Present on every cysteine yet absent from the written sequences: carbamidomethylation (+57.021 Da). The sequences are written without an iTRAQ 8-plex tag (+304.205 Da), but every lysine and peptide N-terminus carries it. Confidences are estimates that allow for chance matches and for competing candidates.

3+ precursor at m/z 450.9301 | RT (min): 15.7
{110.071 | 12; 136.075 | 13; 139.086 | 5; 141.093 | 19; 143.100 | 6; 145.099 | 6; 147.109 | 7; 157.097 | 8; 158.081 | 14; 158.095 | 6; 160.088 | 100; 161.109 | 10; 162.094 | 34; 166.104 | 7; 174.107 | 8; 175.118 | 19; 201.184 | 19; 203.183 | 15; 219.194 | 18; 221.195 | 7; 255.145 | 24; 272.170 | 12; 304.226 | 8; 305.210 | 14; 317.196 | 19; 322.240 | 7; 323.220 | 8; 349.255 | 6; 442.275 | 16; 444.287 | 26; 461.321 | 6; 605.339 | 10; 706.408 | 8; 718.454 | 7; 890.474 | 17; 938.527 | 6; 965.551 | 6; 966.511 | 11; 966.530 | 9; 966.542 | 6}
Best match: RPSTYGIPR (very high, 99%)
Backbone bonds with an ion: 6 of 8
Marked peaks:
| m/z | ion |
|---|---|
| 255.145 | y2-17 |
| 175.118 | y1 |
| 890.474 | y8 |
| 442.275 | y4 |
| 305.210 | tag ion |
| 136.075 | imm Y |
| 272.170 | y2 |
| 605.339 | y5 |
| 966.530 | b6 |
| 158.095 | y1-17 |
| 461.321 | b1 |

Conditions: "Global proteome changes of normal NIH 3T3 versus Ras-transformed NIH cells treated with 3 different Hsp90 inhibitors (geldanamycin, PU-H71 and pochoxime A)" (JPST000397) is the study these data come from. The sample was taken from Mus musculus. The sample: material: cultured fibroblast cells; time: 24 h treatment; medium: DMEM with 10% fetal bovine serum; mixed in run: normal NIH-3T3 and Ras-transformed NIH-3T3 cells treated with vehicle (DMSO), geldanamycin, PU-H71 or pochoxime A. Proteolysis: trypsin. Spectrometer: TripleTOF 5600.